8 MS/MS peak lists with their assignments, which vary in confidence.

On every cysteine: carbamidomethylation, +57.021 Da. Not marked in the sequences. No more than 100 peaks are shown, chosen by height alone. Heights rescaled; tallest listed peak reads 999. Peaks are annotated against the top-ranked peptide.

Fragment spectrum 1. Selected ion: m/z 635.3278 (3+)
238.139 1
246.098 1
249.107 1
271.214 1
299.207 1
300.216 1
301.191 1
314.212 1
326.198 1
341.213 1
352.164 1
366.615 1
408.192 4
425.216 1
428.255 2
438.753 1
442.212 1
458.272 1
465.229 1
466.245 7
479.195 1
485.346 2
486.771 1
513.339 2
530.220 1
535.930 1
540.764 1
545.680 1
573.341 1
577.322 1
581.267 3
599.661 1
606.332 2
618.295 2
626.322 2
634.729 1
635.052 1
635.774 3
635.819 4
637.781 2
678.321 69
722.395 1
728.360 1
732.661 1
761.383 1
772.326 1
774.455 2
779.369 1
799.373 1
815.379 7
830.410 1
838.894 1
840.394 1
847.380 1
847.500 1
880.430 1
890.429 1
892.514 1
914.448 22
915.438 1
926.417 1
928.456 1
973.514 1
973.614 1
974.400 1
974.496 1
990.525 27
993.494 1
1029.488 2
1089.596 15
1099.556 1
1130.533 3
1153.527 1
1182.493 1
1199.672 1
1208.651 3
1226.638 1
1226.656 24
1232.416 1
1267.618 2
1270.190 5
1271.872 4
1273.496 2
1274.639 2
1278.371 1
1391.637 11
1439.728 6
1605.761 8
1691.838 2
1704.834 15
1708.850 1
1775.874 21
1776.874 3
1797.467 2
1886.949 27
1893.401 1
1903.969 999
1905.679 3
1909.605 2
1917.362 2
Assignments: 271.21 [a3]; 299.21 [b3]; 408.19 [y7^2]; 466.25 [y4]; 485.35 [a4]; 513.34 [b4]; 535.93 [y13^3]; 581.27 [y5]; 678.32 [y6]; 774.46 [b6]; 815.38 [y7]; 914.45 [y8]; 990.53 [b8]; 1089.60 [b9]; 1130.53 [y10]; 1208.65 [b10-H2O]; 1226.66 [b10]; 1391.64 [y12]; 1605.76 [y13]; 1704.83 [y14]; 1775.87 [y15]; 1776.87 [y15 M+1]; 1903.97 [prec]
Best match: KAVK(hib)NFTDVHPDYGAR
Reliability: 25%
Other possibilities: K(hib)AVKNFTDVHPDYGAR 10%
Positional isomers that this scan does not fully resolve.

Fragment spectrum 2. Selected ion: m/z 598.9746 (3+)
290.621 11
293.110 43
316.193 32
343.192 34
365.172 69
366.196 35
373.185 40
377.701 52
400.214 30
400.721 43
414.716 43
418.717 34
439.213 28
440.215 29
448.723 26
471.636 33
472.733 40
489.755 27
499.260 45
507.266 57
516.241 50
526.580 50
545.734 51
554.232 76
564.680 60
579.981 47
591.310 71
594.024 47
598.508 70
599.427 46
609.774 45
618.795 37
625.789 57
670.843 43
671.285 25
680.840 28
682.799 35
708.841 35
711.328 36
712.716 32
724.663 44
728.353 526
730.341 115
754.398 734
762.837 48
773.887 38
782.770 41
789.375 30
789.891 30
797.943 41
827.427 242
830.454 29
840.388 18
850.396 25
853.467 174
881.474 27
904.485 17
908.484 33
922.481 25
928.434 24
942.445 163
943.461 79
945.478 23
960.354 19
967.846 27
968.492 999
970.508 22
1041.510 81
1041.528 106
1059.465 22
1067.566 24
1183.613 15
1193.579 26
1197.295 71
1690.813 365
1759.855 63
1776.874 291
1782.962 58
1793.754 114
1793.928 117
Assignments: 377.70 [y5^2]; 418.72 [y6-NH3^2]; 439.21 [y3]; 591.31 [y9^2]; 711.33 [b6-NH3]; 728.35 [b6]; 754.40 [y5]; 827.43 [b7]; 853.47 [y6]; 942.45 [b8]; 968.49 [y7]; 1041.53 [b9]; 1067.57 [y8]
Best match: KELQDNVDVTK(hib)YEK
Reliability: 30%
Other possibilities: KELQDNVDVTKYEK(hib) 10%
Positional isomers that this scan does not fully resolve.

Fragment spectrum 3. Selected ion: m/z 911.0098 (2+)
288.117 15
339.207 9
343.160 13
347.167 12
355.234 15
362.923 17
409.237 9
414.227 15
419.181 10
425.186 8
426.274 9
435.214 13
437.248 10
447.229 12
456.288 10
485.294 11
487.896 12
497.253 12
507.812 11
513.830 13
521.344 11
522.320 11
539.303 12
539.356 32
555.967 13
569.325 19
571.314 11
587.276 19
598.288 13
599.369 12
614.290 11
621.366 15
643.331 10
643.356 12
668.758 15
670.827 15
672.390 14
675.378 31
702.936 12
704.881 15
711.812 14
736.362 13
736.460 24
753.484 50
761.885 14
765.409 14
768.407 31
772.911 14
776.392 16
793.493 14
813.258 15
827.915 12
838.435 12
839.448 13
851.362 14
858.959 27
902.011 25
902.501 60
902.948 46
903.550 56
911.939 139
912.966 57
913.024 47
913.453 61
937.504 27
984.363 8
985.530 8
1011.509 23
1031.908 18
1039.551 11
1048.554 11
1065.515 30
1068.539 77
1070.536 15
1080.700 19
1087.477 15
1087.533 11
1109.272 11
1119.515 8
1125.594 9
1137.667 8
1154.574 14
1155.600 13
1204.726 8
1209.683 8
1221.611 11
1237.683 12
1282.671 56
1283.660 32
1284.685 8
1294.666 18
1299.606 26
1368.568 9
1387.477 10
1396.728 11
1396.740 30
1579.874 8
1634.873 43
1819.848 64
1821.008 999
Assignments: 355.23 [b3]; 409.24 [b4-NH3]; 426.27 [b4]; 497.25 [y9-H2O^2]; 521.34 [b5-H2O]; 522.32 [b5-NH3]; 539.36 [b5]; 736.46 [b6-NH3]; 753.48 [b6]; 793.49 [b7-NH3]; 902.01 [prec-H2O^2]; 902.50 [prec-NH3^2]; 1011.51 [y9]; 1068.54 [y10]; 1282.67 [y11]; 1579.87 [y14]; 1821.01 [prec]
Best match: QLLALK(hib)GSSYSGLLER
Reliability: 40%

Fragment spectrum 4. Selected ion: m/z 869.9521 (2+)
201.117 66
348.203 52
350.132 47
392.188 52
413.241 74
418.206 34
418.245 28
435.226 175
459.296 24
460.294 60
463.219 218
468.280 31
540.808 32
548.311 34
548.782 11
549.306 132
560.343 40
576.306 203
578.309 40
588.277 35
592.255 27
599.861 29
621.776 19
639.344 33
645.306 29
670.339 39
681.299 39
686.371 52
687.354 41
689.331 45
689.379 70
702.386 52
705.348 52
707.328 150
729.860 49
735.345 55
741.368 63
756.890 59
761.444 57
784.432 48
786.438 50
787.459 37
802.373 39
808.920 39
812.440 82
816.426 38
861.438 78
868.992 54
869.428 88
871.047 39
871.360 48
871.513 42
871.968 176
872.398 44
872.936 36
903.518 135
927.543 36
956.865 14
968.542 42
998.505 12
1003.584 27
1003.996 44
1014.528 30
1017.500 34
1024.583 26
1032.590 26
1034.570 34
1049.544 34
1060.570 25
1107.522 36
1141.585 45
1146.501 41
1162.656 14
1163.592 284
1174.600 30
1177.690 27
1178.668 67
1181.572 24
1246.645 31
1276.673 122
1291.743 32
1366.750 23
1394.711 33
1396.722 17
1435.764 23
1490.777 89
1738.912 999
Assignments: 350.13 [b3]; 413.24 [int ADLL]; 435.23 [a4]; 459.30 [y4]; 463.22 [b4]; 548.31 [a5]; 560.34 [y5]; 576.31 [b5]; 686.37 [y11-H2O^2]; 689.33 [b6-H2O]; 689.38 [y6]; 861.44 [prec-NH3^2]; 903.52 [y7]; 1014.53 [y8-H2O]; 1163.59 [y9]; 1276.67 [y10]
Best match: YADLLMEK(hib)ETLQAK
Reliability: 90%
Chemical formula: C77H127N17O26S | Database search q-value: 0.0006

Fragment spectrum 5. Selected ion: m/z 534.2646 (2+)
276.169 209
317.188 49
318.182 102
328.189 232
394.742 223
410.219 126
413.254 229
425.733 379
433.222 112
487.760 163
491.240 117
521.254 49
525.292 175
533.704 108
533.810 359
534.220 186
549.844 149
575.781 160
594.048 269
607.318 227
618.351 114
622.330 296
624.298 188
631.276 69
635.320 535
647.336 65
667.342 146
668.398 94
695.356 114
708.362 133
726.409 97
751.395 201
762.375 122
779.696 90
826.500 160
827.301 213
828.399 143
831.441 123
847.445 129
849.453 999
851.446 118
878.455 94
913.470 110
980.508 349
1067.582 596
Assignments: 631.28 [b5-H2O]; 635.32 [y5]; 762.38 [b6]; 831.44 [y6-H2O]; 849.45 [y6]; 980.51 [y7]
Best match: SMK(hib)SELMR
Reliability: 90%
Chemical formula: C43H78N12O15S2 | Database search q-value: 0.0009

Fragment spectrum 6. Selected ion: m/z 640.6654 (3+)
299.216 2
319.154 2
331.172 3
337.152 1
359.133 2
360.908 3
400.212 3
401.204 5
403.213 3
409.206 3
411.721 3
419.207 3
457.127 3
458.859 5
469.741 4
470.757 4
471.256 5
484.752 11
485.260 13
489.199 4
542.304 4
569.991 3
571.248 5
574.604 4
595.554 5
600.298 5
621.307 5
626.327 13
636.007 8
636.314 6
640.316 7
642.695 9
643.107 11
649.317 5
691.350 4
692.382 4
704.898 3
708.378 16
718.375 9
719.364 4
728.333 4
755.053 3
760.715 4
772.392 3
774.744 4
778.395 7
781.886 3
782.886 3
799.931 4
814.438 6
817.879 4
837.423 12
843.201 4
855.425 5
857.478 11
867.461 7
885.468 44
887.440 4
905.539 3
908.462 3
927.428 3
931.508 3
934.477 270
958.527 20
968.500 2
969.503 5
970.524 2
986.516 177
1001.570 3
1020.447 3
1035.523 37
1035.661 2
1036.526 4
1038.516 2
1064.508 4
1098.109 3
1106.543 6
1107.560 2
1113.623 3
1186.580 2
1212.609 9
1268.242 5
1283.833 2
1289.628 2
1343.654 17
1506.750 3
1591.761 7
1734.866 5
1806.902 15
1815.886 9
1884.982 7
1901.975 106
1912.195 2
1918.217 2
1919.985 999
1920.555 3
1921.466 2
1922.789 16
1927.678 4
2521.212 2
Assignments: 401.20 [int DK(hib)A]; 484.75 [b8-H2O^2]; 600.30 [b5]; 691.35 [y6-NH3]; 708.38 [y6]; 814.44 [b6]; 837.42 [y7]; 857.48 [a7]; 867.46 [b7-H2O]; 885.47 [b7]; 887.44 [b15^2]; 934.48 [y8]; 958.53 [a8]; 968.50 [b8-H2O]; 986.52 [b8]; 1035.52 [y9]; 1036.53 [y9 M+1]; 1212.61 [b10]; 1343.65 [b11]; 1806.90 [y15]; 1919.99 [prec]
Best match: LKDQDK(hib)ATPEMVSMLK
Reliability: 20%
Other possibilities: LK(hib)DQDKATPEMVSMLK 15%
Positional isomers that this scan does not fully resolve.

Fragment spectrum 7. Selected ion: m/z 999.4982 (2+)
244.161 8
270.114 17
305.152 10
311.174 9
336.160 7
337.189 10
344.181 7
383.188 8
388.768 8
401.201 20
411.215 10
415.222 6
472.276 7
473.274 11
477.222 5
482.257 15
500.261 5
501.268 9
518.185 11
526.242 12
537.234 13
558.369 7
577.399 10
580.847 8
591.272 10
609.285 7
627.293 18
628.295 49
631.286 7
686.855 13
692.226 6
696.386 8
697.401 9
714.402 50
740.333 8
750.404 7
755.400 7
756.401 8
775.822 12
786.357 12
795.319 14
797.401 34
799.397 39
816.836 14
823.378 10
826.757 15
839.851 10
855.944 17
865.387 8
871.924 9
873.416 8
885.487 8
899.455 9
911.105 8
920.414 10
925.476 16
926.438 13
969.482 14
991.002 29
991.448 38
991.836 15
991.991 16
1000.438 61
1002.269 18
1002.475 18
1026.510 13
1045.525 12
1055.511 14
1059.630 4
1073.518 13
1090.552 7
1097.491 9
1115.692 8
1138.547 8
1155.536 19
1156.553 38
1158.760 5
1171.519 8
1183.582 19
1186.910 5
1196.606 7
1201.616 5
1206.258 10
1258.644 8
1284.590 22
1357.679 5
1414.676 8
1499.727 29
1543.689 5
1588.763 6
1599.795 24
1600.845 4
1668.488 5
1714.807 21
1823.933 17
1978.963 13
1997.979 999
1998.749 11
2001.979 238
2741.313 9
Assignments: 383.19 [b4-H2O]; 401.20 [b4]; 411.22 [y3]; 472.28 [a5]; 482.26 [b5-H2O]; 500.26 [b5]; 526.24 [y4]; 609.29 [y5-H2O]; 627.29 [y5]; 696.39 [b6-H2O]; 714.40 [b6]; 797.40 [y7]; 799.40 [y13^2]; 855.94 [y14^2]; 899.46 [y15^2]; 925.48 [y8]; 926.44 [b16^2]; 991.00 [prec-NH3^2]; 1026.51 [y9]; 1055.51 [b9-H2O]; 1073.52 [b9]; 1155.54 [y10]; 1183.58 [b10-H2O]; 1284.59 [y11]; 1997.98 [prec]
Best match: EASIVK(hib)EETQGITDTYK
Reliability: 90%
Chemical formula: C86H140N20O34 | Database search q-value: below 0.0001

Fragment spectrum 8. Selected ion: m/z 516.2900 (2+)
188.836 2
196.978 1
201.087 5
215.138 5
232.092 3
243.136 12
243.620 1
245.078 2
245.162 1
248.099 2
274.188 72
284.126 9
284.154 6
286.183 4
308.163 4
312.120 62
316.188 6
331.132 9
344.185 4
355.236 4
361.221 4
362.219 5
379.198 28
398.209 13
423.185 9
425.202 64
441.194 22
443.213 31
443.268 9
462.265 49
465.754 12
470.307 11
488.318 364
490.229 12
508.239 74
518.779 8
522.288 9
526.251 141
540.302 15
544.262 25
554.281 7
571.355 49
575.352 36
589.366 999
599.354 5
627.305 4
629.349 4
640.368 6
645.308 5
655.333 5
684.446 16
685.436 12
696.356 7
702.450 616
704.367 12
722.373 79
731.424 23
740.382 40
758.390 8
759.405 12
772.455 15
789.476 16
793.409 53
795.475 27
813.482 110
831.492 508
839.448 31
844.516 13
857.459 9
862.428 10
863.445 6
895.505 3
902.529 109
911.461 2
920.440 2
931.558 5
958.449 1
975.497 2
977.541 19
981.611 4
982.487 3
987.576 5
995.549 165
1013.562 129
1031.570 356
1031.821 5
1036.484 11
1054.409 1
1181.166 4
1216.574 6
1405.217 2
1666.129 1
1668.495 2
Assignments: 201.09 [b2]; 215.14 [int LT]; 243.14 [int EL]; 274.19 [y2]; 286.18 [y4-H2O^2]; 312.12 [b3-H2O]; 316.19 [int TK(hib)]; 425.20 [b4-H2O]; 443.21 [b4]; 470.31 [y3-H2O]; 488.32 [y3]; 526.25 [b5-H2O]; 544.26 [b5]; 571.36 [y4-H2O]; 589.37 [y4]; 684.45 [y5-H2O]; 702.45 [y5]; 740.38 [b6-H2O]; 758.39 [b6]; 813.48 [y6-H2O]; 831.49 [y6]; 839.45 [b7-H2O]; 857.46 [b7]; 902.53 [y7]; 1031.57 [prec]
Best match: EAELTK(hib)VR
Reliability: 90%
Chemical formula: C44H78N12O16 | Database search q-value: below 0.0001

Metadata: Taxon: Mus musculus. Enzyme used for proteolysis: trypsin. Measurements were performed with timsTOF Pro as the instrument. Where isotope peaks gave a fragment's charge, it was converted to its singly charged m/z.